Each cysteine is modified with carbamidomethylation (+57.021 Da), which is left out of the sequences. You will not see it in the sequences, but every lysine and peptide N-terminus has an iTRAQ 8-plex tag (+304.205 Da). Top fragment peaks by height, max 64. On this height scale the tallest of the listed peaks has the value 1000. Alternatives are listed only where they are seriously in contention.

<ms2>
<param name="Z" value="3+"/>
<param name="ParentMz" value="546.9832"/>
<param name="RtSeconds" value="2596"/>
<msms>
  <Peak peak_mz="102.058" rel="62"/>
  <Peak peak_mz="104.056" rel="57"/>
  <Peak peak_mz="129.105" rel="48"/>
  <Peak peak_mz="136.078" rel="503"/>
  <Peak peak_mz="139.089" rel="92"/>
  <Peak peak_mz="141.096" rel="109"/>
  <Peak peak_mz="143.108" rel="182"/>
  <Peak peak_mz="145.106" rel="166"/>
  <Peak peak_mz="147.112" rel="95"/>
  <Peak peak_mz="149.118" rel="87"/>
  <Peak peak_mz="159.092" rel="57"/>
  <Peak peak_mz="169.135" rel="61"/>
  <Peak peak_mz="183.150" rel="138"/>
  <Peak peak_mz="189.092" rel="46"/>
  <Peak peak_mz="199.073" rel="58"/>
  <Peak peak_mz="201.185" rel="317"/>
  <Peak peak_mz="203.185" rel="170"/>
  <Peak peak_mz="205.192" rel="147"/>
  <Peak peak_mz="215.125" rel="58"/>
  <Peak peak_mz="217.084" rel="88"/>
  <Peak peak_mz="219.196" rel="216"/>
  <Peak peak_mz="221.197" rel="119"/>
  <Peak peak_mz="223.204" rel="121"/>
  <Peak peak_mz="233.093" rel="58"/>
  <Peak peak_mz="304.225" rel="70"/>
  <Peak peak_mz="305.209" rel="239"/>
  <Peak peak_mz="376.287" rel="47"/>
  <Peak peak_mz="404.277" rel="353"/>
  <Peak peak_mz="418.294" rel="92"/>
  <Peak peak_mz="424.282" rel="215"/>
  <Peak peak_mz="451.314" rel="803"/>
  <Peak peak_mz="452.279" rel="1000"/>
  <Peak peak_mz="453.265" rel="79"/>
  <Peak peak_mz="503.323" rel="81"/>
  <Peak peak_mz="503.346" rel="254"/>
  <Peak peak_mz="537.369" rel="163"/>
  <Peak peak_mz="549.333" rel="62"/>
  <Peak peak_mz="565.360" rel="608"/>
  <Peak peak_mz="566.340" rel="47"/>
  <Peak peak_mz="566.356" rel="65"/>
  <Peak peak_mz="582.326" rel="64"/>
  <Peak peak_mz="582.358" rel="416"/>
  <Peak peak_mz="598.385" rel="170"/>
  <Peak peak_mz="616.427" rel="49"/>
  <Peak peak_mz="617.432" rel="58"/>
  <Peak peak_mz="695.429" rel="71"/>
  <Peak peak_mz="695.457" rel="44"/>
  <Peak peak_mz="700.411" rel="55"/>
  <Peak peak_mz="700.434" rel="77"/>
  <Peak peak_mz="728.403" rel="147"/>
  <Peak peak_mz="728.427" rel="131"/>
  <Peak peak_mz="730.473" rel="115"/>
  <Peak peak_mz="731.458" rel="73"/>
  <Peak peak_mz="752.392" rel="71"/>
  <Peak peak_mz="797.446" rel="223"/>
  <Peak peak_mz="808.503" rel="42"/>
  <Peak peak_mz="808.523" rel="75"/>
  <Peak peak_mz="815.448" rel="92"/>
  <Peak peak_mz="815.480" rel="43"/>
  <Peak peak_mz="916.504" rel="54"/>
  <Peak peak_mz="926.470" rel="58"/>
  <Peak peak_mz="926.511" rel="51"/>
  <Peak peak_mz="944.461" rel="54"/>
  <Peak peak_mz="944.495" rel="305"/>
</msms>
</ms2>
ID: FLYSELMK, 99%
Modified residues: only the fixed ones
Formula: C63[13C]14H123N15[15N]2O19S
Error: -2.1 ppm
Cleavages seen: 7 of 7
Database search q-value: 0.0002
Organism: Felis catus
Neutral mass: 1637.928 Da
Order taken from the database: none
Identified fragments:
104.056	imm(M)
136.078	imm(Y)
305.209	whole tag
424.282	a1
451.314	y1
452.279	b1
537.369	a2
565.360	b2
582.358	y2
695.429	y3
700.434	a3
728.427	b3
797.446	b4-H2O
815.448	b4
916.504	a5
926.511	b5-H2O
944.495	b5

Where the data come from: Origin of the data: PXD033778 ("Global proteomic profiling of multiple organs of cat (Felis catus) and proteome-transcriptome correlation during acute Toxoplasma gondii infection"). The sample material stems from Felis catus. Protein cleavage by trypsin. The instrument used was TripleTOF 5600.